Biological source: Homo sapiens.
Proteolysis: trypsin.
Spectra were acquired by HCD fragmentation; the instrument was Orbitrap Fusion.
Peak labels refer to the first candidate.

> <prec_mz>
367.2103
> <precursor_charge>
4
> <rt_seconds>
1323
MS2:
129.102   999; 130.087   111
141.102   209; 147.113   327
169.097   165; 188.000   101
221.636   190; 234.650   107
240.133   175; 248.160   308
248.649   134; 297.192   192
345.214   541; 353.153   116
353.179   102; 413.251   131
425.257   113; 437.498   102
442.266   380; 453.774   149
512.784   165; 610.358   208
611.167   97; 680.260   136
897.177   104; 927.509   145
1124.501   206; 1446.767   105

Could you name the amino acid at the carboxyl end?
Residue: lysine (K).

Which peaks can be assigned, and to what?
147.113 is y1 | 248.160 is y2 | 345.214 is y3 | 442.266 is y4 | 221.636 is y4²⁺ | 610.358 is y6 | 453.774 is y9²⁺ | 413.251 is b4 | 512.784 is b10²⁺ | 129.102 is y1-H2O | 130.087 is y1-NH3 | 141.102 is b3-H2O²⁺ | 169.097 is PA internal | 297.192 is PAK internal

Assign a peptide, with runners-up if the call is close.
AKVNM[Oxidation]PAKPAPPTK
Estimated confidence: 99%

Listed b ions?
b4 and b10.

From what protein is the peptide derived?
Cytoskeleton-associated protein 5 (CKAP5, Q14008), residues 1076 to 1089.

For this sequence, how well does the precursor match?
Expected m/z 367.2103; deviation -0.1 ppm.